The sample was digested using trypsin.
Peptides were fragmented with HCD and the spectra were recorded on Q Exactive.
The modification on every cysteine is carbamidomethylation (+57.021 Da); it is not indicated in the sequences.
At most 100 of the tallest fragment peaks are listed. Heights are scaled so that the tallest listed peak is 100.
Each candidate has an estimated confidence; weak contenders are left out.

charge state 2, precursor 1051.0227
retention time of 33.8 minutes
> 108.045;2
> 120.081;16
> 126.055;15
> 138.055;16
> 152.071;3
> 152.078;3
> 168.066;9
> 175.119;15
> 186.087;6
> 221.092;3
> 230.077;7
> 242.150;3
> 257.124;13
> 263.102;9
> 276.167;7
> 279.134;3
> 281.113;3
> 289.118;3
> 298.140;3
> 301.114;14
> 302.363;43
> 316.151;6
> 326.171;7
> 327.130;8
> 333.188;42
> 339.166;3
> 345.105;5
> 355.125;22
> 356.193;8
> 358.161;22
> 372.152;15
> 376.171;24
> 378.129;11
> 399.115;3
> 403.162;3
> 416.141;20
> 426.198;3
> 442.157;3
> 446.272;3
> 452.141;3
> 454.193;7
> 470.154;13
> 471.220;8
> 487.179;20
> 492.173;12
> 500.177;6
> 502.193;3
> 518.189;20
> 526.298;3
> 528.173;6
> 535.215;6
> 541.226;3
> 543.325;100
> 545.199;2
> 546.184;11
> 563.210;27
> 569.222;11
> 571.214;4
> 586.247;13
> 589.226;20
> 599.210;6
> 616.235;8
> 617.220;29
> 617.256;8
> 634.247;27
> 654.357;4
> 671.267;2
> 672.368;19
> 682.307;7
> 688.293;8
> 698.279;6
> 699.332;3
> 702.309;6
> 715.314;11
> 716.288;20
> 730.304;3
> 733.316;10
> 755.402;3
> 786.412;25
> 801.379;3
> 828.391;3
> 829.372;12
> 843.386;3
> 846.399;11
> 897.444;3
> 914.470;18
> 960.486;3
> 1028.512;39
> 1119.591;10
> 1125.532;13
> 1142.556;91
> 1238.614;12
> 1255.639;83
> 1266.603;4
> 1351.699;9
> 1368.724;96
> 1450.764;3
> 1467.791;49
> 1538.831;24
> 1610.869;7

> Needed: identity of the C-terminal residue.
R (arginine).

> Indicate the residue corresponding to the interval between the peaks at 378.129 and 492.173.
Spacing 114.044 -> asparagine (N), residue mass 114.043.

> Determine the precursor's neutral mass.
Subtract 1.00728 from the m/z and multiply the result by 2: 2100.031 Da.

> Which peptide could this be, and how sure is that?
FDDNAAVLLNNQNEPIGTR
Confidence in the match: 0.99
Other contenders: none

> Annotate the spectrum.
y5: 543.325
y12: 1368.724
y10: 1142.556
y11: 1255.639
y13: 1467.791
y3: 333.188
y9: 1028.512
b6-NH3: 617.220
b5: 563.210
b6: 634.247
y7: 786.412
y14: 1538.831
DDNA internal: 416.141
b7-NH3: 716.288
y6: 672.368
y8: 914.470
imm F: 120.081
y1: 175.119
QNE internal: 372.152
DNA internal: 301.114
y10-NH3: 1125.532
NAA internal: 257.124
b4: 492.173
y11-NH3: 1238.614
b8-NH3: 829.372
b5-NH3: 546.184
b3: 378.129
b8: 846.399
b7: 733.316
b2: 263.102
y12-NH3: 1351.699
NAAV internal: 356.193
b6-H2O: 616.235
y2: 276.167
DN internal: 230.077
NA internal: 186.087
a5: 535.215
DDN internal: 345.105
y6-H2O: 654.357
y4: 446.272
AAV internal: 242.150
y8-NH3: 897.444
y5-NH3: 526.298
y13-NH3: 1450.764
b8-H2O: 828.391
b5-H2O: 545.199

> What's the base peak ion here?
m/z 543.325 is identified as y5, representing the last 5 residues (PIGTR), charge 1+.

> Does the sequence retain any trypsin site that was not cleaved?
No, none.

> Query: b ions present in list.
b2, b3, b4, b5, b6, b7 and b8.